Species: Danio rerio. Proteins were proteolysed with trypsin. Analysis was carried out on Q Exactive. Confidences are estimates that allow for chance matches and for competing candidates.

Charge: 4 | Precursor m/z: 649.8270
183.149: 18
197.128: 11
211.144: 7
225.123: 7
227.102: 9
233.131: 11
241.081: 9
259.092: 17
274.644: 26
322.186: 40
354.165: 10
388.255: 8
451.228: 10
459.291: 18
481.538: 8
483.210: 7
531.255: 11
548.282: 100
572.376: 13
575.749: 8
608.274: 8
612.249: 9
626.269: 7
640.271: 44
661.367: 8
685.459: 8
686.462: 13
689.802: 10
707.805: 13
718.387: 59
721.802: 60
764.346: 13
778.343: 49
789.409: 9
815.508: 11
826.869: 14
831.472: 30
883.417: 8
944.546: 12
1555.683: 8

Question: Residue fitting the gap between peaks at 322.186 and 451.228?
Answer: Taking the difference yields 129.042, in agreement with glutamate (E), residue mass 129.043.

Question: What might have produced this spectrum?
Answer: M[+15.9949]IADDHSLNHEYLPILGLPEFR
Certainty: 0.99
Also possible: none

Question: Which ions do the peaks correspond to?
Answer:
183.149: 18 [internal LP-CO]
197.128: 11 [b2-CH4SO]
211.144: 7 [internal LP]
225.123: 7 [unknown]
227.102: 9 [internal PE]
233.131: 11 [a2]
241.081: 9 [unknown]
259.092: 17 [unknown]
274.644: 26 [y4++]
322.186: 40 [y2]
354.165: 10 [unknown]
388.255: 8 [unknown]
451.228: 10 [y3]
459.291: 18 [unknown]
481.538: 8 [b12+++]
483.210: 7 [unknown]
531.255: 11 [y4-NH3]
548.282: 100 [y4]
572.376: 13 [unknown]
575.749: 8 [b10++]
608.274: 8 [unknown]
612.249: 9 [unknown]
626.269: 7 [unknown]
640.271: 44 [b11++]
661.367: 8 [y5]
685.459: 8 [unknown]
686.462: 13 [unknown]
689.802: 10 [unknown]
707.805: 13 [unknown]
718.387: 59 [y6]
721.802: 60 [b12++]
764.346: 13 [unknown]
778.343: 49 [b13++]
789.409: 9 [unknown]
815.508: 11 [unknown]
826.869: 14 [b14++]
831.472: 30 [y7]
883.417: 8 [b15++]
944.546: 12 [y8]
1555.683: 8 [b13]